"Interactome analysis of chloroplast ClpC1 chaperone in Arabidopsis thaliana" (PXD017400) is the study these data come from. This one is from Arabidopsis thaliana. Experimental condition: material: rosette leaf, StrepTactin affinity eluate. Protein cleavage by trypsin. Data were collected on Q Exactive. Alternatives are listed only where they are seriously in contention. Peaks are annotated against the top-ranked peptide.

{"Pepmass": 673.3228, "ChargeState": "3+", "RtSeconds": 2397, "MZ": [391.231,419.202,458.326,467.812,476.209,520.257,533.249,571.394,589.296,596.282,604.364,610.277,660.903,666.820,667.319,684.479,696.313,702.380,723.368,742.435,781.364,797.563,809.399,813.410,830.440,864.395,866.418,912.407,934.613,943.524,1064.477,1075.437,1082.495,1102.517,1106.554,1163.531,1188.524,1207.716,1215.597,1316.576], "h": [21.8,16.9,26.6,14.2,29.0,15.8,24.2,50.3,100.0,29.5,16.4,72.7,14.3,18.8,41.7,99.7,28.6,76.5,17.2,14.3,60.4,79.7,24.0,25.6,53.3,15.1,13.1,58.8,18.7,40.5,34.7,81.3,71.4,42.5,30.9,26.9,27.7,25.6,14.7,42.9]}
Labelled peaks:
476.209: y4
520.257: b5
589.296: y5
667.319: b6
702.380: y6
781.364: b7
813.410: y7-NH3
830.440: y7
943.524: y8
1075.437: b9
1188.524: b10
1316.576: b11
Top hit: AHPDVFNM[+15.9949]M[+15.9949]LQILEDGR
Chance of being right: 99%
Molecular formula: C86H136N24O28S2
Theoretical neutral mass: 2016.9397 Da
Mass error: +3.4 ppm
Observed mass: 2016.947 Da